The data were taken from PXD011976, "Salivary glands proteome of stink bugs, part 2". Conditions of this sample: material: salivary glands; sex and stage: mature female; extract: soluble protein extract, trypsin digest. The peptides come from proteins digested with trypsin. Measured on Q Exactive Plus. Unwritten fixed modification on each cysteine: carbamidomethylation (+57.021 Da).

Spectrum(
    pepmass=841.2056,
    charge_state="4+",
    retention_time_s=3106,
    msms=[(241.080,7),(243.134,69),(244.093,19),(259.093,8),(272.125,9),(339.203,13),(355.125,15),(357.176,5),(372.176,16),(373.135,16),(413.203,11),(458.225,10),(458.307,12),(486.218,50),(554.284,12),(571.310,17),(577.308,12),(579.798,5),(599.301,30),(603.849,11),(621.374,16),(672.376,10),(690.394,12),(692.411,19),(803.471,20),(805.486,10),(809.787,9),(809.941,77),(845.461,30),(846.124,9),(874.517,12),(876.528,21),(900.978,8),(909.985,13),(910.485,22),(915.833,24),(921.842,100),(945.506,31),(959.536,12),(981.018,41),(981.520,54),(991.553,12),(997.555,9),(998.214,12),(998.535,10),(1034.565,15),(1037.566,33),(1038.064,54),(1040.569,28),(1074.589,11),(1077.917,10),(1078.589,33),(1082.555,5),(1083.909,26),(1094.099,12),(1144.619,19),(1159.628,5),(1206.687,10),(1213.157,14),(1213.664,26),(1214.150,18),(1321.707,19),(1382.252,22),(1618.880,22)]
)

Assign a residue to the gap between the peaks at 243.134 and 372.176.
Gap 129.042: glutamate (E), residue mass 129.043.

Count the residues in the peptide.
Peptide length = 31 residues.

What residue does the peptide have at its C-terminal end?
Arginine, symbol R.

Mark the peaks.
| m/z | ion |
|---|---|
| 458.307 | y4 |
| 621.374 | y5 +Y |
| 692.411 | y6 +A |
| 805.486 | y7 +L |
| 876.528 | y8 +A |
| 991.553 | y9 +D |
| 1078.589 | y10 +S |
| 1206.687 | y11 +K |
| 603.849 | y11^2 |
| 1321.707 | y12 +D |
| 1618.880 | y15 +PSL |
| 809.941 | y15^2 |
| 845.461 | y16^2 +A |
| 909.985 | y17^2 +E |
| 945.506 | y18^2 +A |
| 981.018 | y19^2 +A |
| 1037.566 | y20^2 +I |
| 1094.099 | y21^2 +I |
| 1144.619 | y22^2 +T |
| 1213.157 | y23^2 +H |
| 1382.252 | y26^2 +PLQ |
| 921.842 | y26^3 |
| 959.536 | y27^3 +I |
| 997.555 | y28^3 +N |
| 1040.569 | y29^3 +E |
| 243.134 | b2 +IE |
| 372.176 | b3 +E |
| 486.218 | b4 +N |
| 599.301 | b5 +I |
| 900.978 | y17-18^2 |
| 579.798 | b10-17^2 |
| 458.225 | a4 |
| 571.310 | a5 |
| 241.080 | EE-18 internal |
| 244.093 | EN internal |
| 259.093 | EE internal |
| 272.125 | AAE internal |
| 339.203 | PLQ internal |
| 355.125 | EEN-18 internal |
| 357.176 | ENI internal |
| 373.135 | EEN internal |
| 413.203 | PSLD internal |
| 577.308 | PLQHT internal |
| 690.394 | PLQHTI internal |
| 910.485 | y17^2 M+1 |
| 981.520 | y19^2 M+1 |
| 1038.064 | y20^2 M+1 |
| 1213.664 | y23^2 M+1 |

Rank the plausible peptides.
IEENIPLQHTIIAAEAPSLDKSDALAYAVLR [almost certain]

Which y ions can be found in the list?
y4, y5, y6, y7, y8, y9, y10, y11, y12, y15, y16, y17, y18, y19, y20, y21, y22, y23, y26, y27, y28 and y29.